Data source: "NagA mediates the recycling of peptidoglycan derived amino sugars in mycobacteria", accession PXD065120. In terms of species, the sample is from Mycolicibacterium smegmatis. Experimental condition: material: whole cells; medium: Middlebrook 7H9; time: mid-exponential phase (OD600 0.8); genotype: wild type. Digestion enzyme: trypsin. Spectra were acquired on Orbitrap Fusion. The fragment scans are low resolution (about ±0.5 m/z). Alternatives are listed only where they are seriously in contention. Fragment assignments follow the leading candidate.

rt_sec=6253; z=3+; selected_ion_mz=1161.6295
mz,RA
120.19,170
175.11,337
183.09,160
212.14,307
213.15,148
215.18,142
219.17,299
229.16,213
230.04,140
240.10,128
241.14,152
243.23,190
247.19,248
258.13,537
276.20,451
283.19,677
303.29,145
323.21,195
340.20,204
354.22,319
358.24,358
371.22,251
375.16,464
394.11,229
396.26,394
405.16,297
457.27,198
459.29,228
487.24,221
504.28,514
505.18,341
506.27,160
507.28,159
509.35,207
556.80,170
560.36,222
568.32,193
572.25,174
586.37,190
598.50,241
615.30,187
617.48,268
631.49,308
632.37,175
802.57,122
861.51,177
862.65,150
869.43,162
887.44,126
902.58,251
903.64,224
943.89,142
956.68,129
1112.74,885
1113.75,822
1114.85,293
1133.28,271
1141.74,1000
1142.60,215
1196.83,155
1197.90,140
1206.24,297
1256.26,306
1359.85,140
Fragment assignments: 175.11 -> y1 +R; 303.29 -> y2 +K; 459.29 -> y4 +GV; 560.36 -> y5 +T; 631.49 -> y6 +A; 902.58 -> y9 +TGL; 1112.74 -> y11 +PI; 887.44 -> y18^2+; 943.89 -> y19^2+ +L; 247.19 -> b2 +VF; 375.16 -> b3 +Q; 504.28 -> b4 +E; 617.48 -> b5 +I; 861.51 -> b7 +ED; 1196.83 -> y24-H2O^2+; 229.16 -> b2-H2O; 358.24 -> b3-NH3; 487.24 -> b4-NH3; 219.17 -> a2; 120.19 -> F immonium
Proposed sequence: VFQEIEDIVEPNAILGSNTSTLPITGLATGVKR
Chance of being right: 0.90
Modifications: none
Elemental formula: C154H256N40O51
Monoisotopic mass: 3481.8668 Da
Precursor error: -0.0 ppm
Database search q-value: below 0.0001
Measured neutral mass: 3481.867 Da